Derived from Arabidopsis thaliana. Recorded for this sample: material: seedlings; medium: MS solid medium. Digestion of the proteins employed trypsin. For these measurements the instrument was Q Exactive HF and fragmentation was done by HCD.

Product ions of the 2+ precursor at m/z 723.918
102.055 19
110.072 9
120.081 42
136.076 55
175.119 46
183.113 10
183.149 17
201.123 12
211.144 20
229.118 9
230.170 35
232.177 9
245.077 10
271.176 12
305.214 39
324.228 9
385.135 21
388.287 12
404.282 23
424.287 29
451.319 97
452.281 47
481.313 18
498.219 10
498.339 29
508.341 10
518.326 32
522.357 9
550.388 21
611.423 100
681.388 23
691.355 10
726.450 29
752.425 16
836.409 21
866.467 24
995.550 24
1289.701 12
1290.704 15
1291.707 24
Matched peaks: [(611.423, "y5"), (452.281, "b1"), (175.119, "y1"), (120.081, "Imm-F"), (305.214, "tag ion"), (424.287, "a1"), (498.339, "y4"), (726.450, "y6"), (995.550, "y9"), (385.135, "internal PGDD"), (836.409, "b5"), (481.313, "y4-NH3"), (271.176, "y2-NH3"), (498.219, "internal PGDDI"), (324.228, "internal IPI")]
Assignment: [TMTpro]-FPGDDIPIIR
Certainty: 99%
Next best: n/a
Calculated mass: 1445.8203 Da
Precursor neutral mass: 1445.821 Da